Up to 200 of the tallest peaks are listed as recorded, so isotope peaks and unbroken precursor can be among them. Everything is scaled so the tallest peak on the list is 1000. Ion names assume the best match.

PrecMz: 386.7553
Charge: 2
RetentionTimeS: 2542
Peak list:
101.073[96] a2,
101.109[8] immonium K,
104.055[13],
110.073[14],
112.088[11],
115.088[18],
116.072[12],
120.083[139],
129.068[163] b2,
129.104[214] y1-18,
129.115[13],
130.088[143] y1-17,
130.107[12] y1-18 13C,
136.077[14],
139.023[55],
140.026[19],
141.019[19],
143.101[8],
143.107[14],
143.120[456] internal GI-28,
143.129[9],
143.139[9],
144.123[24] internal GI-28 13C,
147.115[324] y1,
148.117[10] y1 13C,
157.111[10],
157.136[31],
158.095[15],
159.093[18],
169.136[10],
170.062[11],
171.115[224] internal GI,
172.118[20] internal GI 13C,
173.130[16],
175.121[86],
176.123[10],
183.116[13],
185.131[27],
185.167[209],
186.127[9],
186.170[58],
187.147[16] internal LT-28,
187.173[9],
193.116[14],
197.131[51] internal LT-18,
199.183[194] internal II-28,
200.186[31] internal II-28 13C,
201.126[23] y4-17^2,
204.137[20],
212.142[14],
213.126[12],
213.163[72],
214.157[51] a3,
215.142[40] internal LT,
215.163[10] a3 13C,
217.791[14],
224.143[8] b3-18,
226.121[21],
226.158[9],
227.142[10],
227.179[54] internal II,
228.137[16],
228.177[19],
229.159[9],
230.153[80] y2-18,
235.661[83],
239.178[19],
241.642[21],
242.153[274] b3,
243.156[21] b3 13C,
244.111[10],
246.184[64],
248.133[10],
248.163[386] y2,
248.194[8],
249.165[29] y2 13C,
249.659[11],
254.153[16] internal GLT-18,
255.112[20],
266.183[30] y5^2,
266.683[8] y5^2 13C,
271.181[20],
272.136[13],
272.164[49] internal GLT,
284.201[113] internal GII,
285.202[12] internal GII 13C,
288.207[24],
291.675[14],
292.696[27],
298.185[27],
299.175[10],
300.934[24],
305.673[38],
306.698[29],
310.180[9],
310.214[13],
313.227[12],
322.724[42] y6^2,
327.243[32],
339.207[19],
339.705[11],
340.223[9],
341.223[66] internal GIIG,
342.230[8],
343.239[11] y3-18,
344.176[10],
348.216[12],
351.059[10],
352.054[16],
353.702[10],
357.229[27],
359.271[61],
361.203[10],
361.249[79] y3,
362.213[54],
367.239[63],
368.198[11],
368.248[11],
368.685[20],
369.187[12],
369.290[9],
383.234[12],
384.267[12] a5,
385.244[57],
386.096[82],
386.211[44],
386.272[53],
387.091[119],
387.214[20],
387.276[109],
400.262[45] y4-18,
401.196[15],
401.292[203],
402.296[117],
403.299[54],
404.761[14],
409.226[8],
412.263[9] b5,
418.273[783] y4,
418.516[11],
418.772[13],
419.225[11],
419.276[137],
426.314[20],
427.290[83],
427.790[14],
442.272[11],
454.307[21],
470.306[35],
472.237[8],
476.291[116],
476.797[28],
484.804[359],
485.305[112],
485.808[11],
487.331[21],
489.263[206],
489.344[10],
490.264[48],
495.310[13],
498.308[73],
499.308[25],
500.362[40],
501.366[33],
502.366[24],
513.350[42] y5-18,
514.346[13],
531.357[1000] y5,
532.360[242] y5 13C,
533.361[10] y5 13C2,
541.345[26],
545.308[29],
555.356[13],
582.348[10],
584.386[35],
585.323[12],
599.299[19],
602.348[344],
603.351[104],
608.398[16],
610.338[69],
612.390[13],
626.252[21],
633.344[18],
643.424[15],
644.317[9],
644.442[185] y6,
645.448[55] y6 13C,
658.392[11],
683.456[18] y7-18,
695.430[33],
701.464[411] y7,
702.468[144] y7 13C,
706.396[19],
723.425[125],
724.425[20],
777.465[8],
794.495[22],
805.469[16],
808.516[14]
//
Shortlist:
#1 AGIIGLTK - 99%
Formula: C35H65N9O10 | Precursor error: +13.7 ppm | Intensity explained: 54% | Bonds covered: 7 of 7 | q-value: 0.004

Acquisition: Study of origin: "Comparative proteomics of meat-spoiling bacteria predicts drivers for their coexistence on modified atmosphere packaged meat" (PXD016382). Sample conditions: material: bacterial cells; medium: meat simulation medium; time: exponential growth phase. Cleaved with trypsin. Instrument and fragmentation method: Q Exactive HF-X, HCD.